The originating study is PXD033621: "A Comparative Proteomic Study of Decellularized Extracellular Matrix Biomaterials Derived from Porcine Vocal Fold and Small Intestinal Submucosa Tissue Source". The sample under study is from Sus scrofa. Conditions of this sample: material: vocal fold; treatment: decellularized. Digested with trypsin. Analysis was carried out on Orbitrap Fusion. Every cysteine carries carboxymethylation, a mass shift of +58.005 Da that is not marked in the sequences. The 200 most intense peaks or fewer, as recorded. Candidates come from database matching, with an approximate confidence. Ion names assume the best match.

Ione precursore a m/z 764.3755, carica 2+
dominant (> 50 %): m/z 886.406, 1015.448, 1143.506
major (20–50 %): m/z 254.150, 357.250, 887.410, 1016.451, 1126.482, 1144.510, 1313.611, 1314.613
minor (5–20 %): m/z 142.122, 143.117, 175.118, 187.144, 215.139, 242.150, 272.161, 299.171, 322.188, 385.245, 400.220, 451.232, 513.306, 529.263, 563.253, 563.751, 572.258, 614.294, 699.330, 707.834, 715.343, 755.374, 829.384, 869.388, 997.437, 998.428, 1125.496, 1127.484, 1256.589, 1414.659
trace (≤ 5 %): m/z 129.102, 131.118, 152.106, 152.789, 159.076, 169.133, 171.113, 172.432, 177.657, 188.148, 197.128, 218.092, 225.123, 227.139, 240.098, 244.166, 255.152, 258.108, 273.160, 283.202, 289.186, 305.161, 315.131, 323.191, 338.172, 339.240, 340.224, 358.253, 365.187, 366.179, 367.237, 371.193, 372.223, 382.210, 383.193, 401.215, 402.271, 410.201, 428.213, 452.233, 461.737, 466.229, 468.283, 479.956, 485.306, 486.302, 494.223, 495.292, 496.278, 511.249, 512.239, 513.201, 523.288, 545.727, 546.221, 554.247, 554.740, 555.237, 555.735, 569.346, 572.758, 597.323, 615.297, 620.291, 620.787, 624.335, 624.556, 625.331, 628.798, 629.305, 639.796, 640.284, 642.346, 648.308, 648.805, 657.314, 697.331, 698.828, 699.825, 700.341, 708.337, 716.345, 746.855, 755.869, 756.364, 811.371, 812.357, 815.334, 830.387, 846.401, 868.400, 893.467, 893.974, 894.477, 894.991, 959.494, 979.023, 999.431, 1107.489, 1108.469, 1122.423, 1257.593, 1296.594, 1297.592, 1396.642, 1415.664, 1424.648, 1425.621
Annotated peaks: [(175.118, "y1"), (322.188, "y2"), (451.232, "y3"), (614.294, "y4"), (715.343, "y5"), (829.384, "y6"), (886.406, "y7"), (1015.448, "y8"), (1143.506, "y9"), (572.258, "y9++"), (1256.589, "y10"), (628.798, "y10++"), (1313.611, "y11"), (657.314, "y11++"), (1414.659, "y12"), (707.834, "y12++"), (215.139, "b2"), (272.161, "b3"), (385.245, "b4"), (513.306, "b5"), (642.346, "b6"), (305.161, "y2-NH3"), (697.331, "y5-H2O"), (811.371, "y6-H2O"), (812.357, "y6-NH3"), (868.400, "y7-H2O"), (997.437, "y8-H2O"), (1125.496, "y9-H2O"), (1126.482, "y9-NH3"), (563.253, "y9-H2O++"), (620.291, "y10-NH3++"), (1296.594, "y11-NH3"), (648.308, "y11-H2O++"), (1396.642, "y12-H2O"), (698.828, "y12-H2O++"), (197.128, "b2-H2O"), (254.150, "b3-H2O"), (367.237, "b4-H2O"), (495.292, "b5-H2O"), (496.278, "b5-NH3"), (624.335, "b6-H2O"), (187.144, "a2"), (244.166, "a3"), (357.250, "a4"), (485.306, "a5"), (755.374, "precursor-H2O++"), (143.117, "internal GL-CO"), (159.076, "internal TG"), (171.113, "internal GL"), (240.098, "internal QE-H2O"), (242.150, "internal LQ"), (258.108, "internal QE"), (299.171, "internal GLQ"), (315.131, "internal QEG"), (371.193, "internal LQE"), (400.220, "internal TGLQ"), (428.213, "internal GLQE"), (188.148, "a2 iso1"), (255.152, "b3-H2O iso1"), (323.191, "y2 iso1"), (358.253, "a4 iso1"), (452.233, "y3 iso1"), (563.751, "y9-H2O++ iso1"), (572.758, "y9++ iso1"), (615.297, "y4 iso1"), (620.787, "y10-NH3++ iso1"), (629.305, "y10++ iso1"), (648.805, "y11-H2O++ iso1"), (708.337, "y12++ iso1"), (716.345, "y5 iso1"), (755.869, "precursor-H2O++ iso1"), (756.364, "precursor-H2O++ iso2"), (830.387, "y6 iso1"), (887.410, "y7 iso1"), (1016.451, "y8 iso1"), (1127.484, "y9-NH3 iso1"), (1144.510, "y9 iso1"), (1257.593, "y10 iso1"), (1297.592, "y11-NH3 iso1"), (1314.613, "y11 iso1"), (1415.664, "y12 iso1")]
Best candidate: ITGLQEGNTYEFR (very high, 99%)
Elemental formula: C67H102N18O23
Calculated monoisotopic mass: 1526.7365 Da
Precursor mass error: -0.0 ppm
Explained intensity: 87%
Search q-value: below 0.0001
Observed mass: 1526.736 Da
Order not shown by the fragments: none